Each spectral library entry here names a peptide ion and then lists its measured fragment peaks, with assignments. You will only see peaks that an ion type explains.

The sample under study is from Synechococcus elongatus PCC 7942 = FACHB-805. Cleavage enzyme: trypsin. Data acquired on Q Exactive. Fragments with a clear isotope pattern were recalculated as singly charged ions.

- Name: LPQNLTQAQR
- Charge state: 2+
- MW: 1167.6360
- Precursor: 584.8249
mz	norm. int.	label
175.119	387	y1
183.149	324	a2
198.123	184	internal PQ-CO
211.144	203	b2
226.119	549	internal PQ
303.178	54	y2
339.202	59	b3
340.161	280	internal PQN
374.215	183	y3
425.253	74	a4
453.242	118	b4
502.274	130	y4
603.322	667	y5
716.404	355	y6
830.448	1000	y7
941.477	206	y8-NH3
958.505	611	y8
Est. probability: 0.99

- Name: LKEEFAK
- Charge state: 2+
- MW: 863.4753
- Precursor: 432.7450
mz	norm. int.	label
120.081	125	immonium F
129.102	1000	y1-H2O
130.086	101	y1-NH3
147.113	140	y1
200.140	23	y2-H2O
218.150	108	y2
225.161	24	b2-NH3
242.186	38	b2
365.218	121	y3
388.150	53	internal EEF-H2O
406.161	54	internal EEF
476.252	21	y4-H2O
494.260	75	y4
605.294	109	y5-H2O
623.303	416	y5
751.398	213	y6
Est. probability: 0.99

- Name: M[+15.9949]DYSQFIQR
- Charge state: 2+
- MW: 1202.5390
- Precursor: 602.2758
mz	norm. int.	label
120.081	212	immonium F
136.076	590	immonium Y
158.092	57	y1-NH3
175.119	437	y1
199.072	199	b2-CH4SO
216.097	83	internal SQ
251.103	53	internal YS
263.069	597	b2
286.150	99	y2-NH3
303.177	380	y2
362.134	156	b3-CH4SO
416.262	239	y3
426.133	348	b3
563.329	483	y4
674.363	67	y5-NH3
691.389	291	y5
761.397	84	y6-NH3
778.420	1000	y6
941.482	439	y7
1056.512	177	y8
Est. probability: 0.99

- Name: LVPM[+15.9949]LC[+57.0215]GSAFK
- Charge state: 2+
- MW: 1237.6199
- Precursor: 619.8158
mz	norm. int.	label
120.081	269	immonium F
129.102	414	y1-H2O
130.086	243	y1-NH3
147.113	373	y1
185.165	1000	a2
213.160	123	b2
294.180	120	y2
509.269	98	y5
782.384	364	y7
865.421	172	y8-CH4SO
962.468	362	y9-CH4SO
1026.471	294	y9
Est. probability: 0.99